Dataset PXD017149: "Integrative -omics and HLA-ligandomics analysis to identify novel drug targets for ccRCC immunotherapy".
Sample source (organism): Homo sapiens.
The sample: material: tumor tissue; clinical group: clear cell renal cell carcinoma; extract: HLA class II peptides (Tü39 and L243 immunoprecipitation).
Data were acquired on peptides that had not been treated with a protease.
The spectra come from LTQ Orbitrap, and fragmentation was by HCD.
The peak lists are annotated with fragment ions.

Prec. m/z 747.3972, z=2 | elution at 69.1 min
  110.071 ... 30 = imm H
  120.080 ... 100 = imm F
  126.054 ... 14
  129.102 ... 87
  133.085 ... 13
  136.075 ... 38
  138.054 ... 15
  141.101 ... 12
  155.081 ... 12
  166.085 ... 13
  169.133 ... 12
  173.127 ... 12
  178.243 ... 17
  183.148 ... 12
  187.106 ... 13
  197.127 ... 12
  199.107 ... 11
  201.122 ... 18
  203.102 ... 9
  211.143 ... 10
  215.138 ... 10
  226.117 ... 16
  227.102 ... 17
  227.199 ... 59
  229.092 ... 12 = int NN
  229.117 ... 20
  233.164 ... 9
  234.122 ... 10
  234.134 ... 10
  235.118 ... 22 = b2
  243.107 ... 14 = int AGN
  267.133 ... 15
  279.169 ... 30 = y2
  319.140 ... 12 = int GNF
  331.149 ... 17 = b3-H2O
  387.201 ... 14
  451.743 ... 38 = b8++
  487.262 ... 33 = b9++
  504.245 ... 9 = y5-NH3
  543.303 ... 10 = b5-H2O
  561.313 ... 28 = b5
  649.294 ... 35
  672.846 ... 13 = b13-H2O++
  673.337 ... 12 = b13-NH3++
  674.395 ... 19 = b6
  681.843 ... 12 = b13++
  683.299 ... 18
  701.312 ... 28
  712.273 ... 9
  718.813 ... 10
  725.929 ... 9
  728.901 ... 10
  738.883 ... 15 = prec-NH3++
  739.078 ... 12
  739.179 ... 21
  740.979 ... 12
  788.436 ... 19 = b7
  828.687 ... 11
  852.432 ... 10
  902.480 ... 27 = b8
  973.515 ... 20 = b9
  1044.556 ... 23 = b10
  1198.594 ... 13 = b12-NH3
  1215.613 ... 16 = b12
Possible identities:
* HPNIVINNAAGNFI | 99%
PTMs: none
Theoretical neutral mass: 1492.7787 Da
Matched intensity: 44%
From protein: 2,4-dienoyl-CoA reductase [(3E)-enoyl-CoA-producing], mitochondrial (DECR1, Q16698)
Residues: 137-150
Protein's organism: Homo sapiens
Order taken from the database: H1-P2, N3-V5, G11-N12